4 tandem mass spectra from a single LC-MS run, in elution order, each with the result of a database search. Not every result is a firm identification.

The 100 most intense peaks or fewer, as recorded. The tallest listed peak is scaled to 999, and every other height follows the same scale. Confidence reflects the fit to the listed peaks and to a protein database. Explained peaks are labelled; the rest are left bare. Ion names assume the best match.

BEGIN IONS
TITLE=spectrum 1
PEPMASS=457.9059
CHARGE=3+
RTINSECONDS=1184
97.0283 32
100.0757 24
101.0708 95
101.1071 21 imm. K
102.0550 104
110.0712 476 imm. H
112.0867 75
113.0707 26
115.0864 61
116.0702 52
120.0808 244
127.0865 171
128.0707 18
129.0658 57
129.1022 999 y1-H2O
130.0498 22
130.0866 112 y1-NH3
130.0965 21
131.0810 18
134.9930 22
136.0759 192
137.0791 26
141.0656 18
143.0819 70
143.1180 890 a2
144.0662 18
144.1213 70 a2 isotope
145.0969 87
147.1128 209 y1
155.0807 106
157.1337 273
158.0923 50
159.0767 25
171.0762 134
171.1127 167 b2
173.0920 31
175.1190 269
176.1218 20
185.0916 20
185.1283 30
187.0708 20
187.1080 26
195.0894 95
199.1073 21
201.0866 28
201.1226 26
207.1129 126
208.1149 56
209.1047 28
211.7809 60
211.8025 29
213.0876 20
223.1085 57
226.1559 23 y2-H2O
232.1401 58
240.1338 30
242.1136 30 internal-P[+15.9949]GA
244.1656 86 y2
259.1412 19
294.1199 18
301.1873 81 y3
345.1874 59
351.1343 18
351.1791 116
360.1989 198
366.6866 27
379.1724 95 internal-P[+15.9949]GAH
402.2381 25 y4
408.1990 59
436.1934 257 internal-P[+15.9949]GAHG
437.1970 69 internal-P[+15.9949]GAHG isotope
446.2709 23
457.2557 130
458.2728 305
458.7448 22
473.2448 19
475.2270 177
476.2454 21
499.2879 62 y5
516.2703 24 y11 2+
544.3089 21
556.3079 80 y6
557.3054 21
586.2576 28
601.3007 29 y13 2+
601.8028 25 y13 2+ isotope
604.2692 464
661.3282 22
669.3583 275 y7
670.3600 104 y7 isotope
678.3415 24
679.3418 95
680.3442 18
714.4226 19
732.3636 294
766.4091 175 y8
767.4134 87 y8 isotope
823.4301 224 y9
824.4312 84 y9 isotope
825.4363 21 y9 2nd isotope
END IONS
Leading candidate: GLP[+15.9949]GAHGPP[+15.9949]GPTGPK (prob. 70%)

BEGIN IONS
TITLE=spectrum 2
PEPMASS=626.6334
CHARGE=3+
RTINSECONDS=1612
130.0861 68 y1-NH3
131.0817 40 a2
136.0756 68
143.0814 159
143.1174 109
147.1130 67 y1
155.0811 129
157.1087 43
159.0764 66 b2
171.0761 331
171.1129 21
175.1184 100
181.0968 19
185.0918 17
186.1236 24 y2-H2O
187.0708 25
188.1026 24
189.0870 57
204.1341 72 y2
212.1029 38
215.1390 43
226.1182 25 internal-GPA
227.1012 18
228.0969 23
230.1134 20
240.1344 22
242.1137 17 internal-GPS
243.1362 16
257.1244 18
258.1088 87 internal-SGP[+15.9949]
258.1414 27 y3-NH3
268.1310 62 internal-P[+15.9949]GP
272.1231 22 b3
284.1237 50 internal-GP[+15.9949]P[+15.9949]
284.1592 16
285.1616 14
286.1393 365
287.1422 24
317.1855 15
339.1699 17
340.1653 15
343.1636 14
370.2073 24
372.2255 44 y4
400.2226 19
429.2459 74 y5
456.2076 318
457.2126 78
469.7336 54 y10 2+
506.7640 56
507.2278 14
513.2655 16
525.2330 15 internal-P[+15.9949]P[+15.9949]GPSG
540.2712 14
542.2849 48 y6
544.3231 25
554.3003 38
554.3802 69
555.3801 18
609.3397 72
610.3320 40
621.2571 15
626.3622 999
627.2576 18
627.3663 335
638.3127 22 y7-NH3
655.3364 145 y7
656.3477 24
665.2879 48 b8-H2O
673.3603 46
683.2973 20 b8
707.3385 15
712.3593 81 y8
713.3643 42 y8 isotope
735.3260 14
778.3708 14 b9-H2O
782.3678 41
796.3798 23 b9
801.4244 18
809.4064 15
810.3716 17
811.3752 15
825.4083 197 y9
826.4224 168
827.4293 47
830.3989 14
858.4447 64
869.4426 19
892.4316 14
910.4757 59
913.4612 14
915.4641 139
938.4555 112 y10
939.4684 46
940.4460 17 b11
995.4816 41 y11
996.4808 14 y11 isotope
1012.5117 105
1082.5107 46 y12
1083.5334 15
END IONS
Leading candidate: TGP[+15.9949]P[+15.9949]GPSGISGP[+15.9949]P[+15.9949]GP[+15.9949]P[+15.9949]GPAGK (prob. 60%); alternatively TGPP[+15.9949]GP[+15.9949]SGISGP[+15.9949]P[+15.9949]GP[+15.9949]P[+15.9949]GPAGK (prob. 10%)
The doubt is over which residue is modified.

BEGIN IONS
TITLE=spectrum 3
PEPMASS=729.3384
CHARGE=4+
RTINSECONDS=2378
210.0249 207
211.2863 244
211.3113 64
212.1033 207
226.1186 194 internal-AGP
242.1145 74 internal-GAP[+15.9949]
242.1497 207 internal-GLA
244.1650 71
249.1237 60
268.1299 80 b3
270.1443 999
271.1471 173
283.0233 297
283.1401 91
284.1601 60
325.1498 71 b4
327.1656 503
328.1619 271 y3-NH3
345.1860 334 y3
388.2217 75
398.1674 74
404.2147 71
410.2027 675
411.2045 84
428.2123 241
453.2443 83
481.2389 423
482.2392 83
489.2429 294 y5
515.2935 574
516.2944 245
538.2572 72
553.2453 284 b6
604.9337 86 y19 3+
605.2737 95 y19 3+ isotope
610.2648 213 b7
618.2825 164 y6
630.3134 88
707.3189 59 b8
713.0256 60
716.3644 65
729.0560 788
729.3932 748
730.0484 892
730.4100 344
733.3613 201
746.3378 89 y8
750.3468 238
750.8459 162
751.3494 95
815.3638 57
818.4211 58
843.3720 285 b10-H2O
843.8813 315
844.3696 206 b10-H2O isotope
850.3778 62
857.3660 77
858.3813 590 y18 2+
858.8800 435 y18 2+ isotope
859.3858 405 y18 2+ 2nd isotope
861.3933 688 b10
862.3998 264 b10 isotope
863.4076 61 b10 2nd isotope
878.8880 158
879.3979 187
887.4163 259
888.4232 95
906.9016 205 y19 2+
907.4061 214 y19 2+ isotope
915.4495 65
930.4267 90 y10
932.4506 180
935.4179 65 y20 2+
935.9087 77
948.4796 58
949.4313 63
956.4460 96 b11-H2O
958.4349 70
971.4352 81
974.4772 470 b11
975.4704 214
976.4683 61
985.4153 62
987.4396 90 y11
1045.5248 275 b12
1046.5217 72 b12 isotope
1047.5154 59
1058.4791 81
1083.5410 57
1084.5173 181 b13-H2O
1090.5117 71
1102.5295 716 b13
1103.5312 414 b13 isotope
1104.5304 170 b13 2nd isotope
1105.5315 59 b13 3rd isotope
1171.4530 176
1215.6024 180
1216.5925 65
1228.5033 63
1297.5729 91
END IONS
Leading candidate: GP[+15.9949]PGPMGPPGLAGPP[+15.9949]GESGREGAP[+15.9949]GAEGSP[+15.9949]GR (prob. 70%); alternatively GPP[+15.9949]GPMGPPGLAGP[+15.9949]PGESGREGAP[+15.9949]GAEGSP[+15.9949]GR (prob. 5%)
The doubt is over which residue is modified.

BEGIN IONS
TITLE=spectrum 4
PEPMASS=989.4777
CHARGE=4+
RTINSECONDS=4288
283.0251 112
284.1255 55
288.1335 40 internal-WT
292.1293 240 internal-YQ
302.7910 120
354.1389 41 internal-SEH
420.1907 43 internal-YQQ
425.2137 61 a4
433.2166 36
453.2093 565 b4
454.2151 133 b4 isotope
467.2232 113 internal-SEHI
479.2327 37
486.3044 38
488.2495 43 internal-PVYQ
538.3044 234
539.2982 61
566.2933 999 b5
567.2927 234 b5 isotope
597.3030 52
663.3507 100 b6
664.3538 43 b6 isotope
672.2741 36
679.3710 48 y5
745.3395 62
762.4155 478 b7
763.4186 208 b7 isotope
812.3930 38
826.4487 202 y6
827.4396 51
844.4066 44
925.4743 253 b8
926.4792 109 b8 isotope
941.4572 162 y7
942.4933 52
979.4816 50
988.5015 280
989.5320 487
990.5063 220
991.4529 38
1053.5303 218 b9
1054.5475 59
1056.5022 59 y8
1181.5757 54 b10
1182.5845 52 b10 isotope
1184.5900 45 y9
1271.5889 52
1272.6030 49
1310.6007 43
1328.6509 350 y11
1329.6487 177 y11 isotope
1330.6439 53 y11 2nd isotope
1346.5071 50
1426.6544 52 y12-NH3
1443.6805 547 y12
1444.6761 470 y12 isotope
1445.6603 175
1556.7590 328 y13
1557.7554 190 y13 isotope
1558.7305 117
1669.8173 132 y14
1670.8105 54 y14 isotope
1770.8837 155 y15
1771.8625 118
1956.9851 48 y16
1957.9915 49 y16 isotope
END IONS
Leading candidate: VSEHIPVYQQEENQTDVWTLLN[+0.9840]GSKDDFLIYDR as its M+2 isotope (prob. 90%)
Monoisotopic mass: 3951.8803 Da
Residues whose order the peaks leave open: V1-H4, E11-V17, G23-S24, L29-R33

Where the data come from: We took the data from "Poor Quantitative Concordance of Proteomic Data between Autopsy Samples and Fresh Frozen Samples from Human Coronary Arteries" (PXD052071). Sample species: Homo sapiens. Conditions of this sample: material: left anterior descending coronary artery, distal segment. Peptides were generated by digestion with trypsin. The peptide ions were fragmented by HCD; the mass spectrometer was Q Exactive HF.